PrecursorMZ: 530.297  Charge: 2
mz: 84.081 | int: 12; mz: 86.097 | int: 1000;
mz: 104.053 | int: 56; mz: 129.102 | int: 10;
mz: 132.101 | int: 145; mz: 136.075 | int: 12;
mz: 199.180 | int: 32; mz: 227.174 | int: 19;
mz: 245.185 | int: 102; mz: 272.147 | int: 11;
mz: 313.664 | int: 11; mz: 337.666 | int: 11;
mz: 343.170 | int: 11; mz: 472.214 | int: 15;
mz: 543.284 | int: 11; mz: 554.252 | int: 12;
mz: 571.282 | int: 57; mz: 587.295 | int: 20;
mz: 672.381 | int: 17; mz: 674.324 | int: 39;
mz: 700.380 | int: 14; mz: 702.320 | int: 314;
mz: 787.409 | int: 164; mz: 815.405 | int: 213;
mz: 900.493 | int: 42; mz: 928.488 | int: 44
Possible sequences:
1) DAREVMILI [99%]
Formula: C46H82N12O14S; Theoretical neutral mass: 1058.5794 Da; Cleavages seen: 6 of 8; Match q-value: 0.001; Residues the ladder does not order: D1-R3
Interpreted peaks:
immonium L/I 86.097
b6 702.320
b7 815.405
a7 787.409
y1 132.101
y2 245.185
b5 571.282
immonium M 104.053
b8 928.488
a8 900.493
a6 674.324
y2-H2O 227.174
b4 472.214
b5-NH3 554.252
a5 543.284
b3 343.170

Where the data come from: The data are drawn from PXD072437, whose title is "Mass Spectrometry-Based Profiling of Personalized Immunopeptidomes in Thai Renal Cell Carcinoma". Organism: Homo sapiens. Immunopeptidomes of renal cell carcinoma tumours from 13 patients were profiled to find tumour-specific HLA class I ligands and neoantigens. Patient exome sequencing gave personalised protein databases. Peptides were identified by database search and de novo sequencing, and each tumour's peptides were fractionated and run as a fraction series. Recorded for this sample: material: kidney tumour tissue; clinical group: renal cell carcinoma; extract: HLA class I immunopeptides (W6/32 immunoprecipitation); fraction: 7. The peptides were not produced by a protease digestion step. Tandem mass spectra were obtained on Q Exactive HF.